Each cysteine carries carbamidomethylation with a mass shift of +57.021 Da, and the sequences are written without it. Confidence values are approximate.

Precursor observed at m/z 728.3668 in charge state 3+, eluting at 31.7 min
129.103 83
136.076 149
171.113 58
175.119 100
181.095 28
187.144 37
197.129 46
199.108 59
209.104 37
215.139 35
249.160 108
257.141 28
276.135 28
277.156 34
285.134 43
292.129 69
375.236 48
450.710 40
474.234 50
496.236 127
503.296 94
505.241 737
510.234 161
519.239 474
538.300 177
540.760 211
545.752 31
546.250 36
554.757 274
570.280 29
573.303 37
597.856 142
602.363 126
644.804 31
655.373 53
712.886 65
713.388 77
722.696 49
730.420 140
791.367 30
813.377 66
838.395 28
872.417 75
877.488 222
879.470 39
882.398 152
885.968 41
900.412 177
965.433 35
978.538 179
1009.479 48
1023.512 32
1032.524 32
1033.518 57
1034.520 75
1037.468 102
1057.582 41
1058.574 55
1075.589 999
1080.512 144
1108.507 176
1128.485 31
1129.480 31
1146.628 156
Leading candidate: HFREWGSHAPTFQVQSIR [firm]
Modifications: none
Molecular formula: C99H143N31O26
Calculated mass: 2182.0821 Da
Precursor mass error: -1.6 ppm
Bonds covered: 14 of 17
Protein match: Beta-crystallin A4 (CRYBA4, P53673)
Taxon: Homo sapiens
Observed mass: 2182.079 Da
Stretches of unproven order: R3-E4, W5-G6, S16-I17
Annotation: 171.11 -> internal-PT-CO; 175.12 -> y1; 181.10 -> internal-PT-H2O; 199.11 -> internal-PT; 209.10 -> internal-HA; 257.14 -> a2; 276.14 -> internal-FQ; 285.13 -> b2; 375.24 -> y3; 450.71 -> b7++; 474.23 -> internal-PTFQ; 503.30 -> y4; 510.23 -> b8-H2O++; 519.24 -> b8++; 538.30 -> y9++; 545.75 -> b9-H2O++; 546.25 -> b9-NH3++; 554.76 -> b9++; 570.28 -> b4; 573.30 -> internal-PTFQV; 602.36 -> y5; 644.80 -> b11-H2O++; 713.39 -> y6-NH3; 722.70 -> parent-NH3+++; 730.42 -> y6; 791.37 -> b13++; 813.38 -> b6; 872.42 -> a7; 877.49 -> y7; 882.40 -> b7-H2O; 900.41 -> b7; 978.54 -> y8; 1009.48 -> a8; 1023.51 -> y17++; 1037.47 -> b8; 1057.58 -> y9-H2O; 1075.59 -> y9; 1080.51 -> a9; 1108.51 -> b9; 1146.63 -> y10

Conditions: Organism of origin: Homo sapiens. Proteolysis: trypsin. Instrument = Q Exactive; fragmentation = HCD.